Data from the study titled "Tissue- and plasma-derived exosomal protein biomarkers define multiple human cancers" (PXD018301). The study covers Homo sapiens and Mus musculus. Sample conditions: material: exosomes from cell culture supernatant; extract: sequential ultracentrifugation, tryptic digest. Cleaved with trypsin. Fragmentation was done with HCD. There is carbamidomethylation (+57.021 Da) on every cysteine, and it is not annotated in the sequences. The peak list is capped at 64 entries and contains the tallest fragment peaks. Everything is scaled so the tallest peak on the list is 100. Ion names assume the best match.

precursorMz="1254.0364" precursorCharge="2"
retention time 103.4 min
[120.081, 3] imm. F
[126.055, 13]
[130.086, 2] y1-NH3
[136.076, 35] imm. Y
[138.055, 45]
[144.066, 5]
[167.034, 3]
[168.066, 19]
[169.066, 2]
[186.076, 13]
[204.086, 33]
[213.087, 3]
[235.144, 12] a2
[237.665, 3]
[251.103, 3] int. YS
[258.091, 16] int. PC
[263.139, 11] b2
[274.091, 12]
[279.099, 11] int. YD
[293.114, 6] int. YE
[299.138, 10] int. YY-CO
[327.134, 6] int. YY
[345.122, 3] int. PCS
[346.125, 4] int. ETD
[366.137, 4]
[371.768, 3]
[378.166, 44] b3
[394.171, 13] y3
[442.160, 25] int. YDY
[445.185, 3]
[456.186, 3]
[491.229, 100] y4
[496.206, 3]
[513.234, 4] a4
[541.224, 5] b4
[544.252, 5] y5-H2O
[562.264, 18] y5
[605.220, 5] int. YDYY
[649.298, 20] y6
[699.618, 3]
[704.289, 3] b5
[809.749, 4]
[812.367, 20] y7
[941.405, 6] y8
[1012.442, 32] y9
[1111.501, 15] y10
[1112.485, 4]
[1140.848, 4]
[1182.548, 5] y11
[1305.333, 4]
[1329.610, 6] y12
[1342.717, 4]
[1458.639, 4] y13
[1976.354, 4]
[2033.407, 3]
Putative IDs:
1. VYDYYETDEFAVAEYSAPCSK	very high, 99%
PTMs: only the fixed ones | Monoisotopic mass: 2506.0522 Da | Precursor mass error: +2.4 ppm | Share of listed intensity explained: 70% | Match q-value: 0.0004 | Protein's organism: Bos taurus | Precursor neutral mass: 2506.058 Da | Residues whose order the peaks leave open: V1-Y2, E6-D8, C19-K21